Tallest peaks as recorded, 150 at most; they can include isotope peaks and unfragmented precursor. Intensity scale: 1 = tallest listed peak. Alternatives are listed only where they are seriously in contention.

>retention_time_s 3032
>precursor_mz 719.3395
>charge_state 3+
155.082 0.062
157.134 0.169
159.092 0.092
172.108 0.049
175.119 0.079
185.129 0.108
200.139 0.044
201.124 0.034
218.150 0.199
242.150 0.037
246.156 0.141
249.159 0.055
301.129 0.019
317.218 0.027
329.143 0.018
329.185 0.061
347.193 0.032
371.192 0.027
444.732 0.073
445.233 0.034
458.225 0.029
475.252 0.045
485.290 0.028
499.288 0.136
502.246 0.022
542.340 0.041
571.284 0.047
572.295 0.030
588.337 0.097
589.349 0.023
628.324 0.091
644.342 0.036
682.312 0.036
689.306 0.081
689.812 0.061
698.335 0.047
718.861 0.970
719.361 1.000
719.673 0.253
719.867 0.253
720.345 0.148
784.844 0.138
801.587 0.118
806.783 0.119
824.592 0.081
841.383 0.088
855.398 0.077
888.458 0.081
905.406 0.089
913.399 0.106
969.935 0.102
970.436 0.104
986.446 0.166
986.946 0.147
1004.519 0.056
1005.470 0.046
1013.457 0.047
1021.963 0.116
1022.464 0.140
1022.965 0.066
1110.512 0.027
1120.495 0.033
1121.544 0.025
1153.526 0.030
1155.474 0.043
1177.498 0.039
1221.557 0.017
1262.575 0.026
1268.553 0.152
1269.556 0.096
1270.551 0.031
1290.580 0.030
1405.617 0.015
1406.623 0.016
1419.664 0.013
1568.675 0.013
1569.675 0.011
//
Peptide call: LAFDDRNYSADHYLQEAK (0.99)
Modifications: none
Share of listed intensity explained: 38%
Precursor neutral mass: 2154.997 Da
Assignments:
218.150,y(2)
347.193,y(3)
475.252,y(4)
588.337,y(5)
888.458,y(7)
444.732,y(7)^2
502.246,y(8)^2
855.398,y(14)^2
986.446,y(16)^2
1021.963,y(17)^2
185.129,b(2)
1153.526,b(10)
1268.553,b(11)
1405.617,b(12)
1568.675,b(13)
784.844,b(13)^2
841.383,b(14)^2
905.406,b(15)^2
969.935,b(16)^2
200.139,y(2)-H2O
201.124,y(2)-NH3
329.185,y(3)-H2O
458.225,y(4)-NH3
1013.457,y(17)-NH3^2
157.134,a(2)
242.150,LQ internal
301.129,HY internal
329.143,QEA internal
371.192,LQE internal
445.233,y(7)^2 M+1
970.436,b(16)^2 M+1
986.946,y(16)^2 M+1
1022.464,y(17)^2 M+1
1022.965,y(17)^2 M+2
1269.556,b(11) M+1
1270.551,b(11) M+2
1406.623,b(12) M+1
1569.675,b(13) M+1

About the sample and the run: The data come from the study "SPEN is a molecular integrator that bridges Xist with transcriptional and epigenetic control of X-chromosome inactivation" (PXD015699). Sample species: Mus musculus. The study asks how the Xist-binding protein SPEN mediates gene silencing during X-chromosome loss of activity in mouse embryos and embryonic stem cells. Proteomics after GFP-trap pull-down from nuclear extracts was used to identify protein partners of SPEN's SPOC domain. Experimental condition: material: nuclear extract; extract: GFP-trap immunoprecipitate. Enzyme: trypsin. Mass spectrometer: Q Exactive HF-X. Fragmentation method: HCD.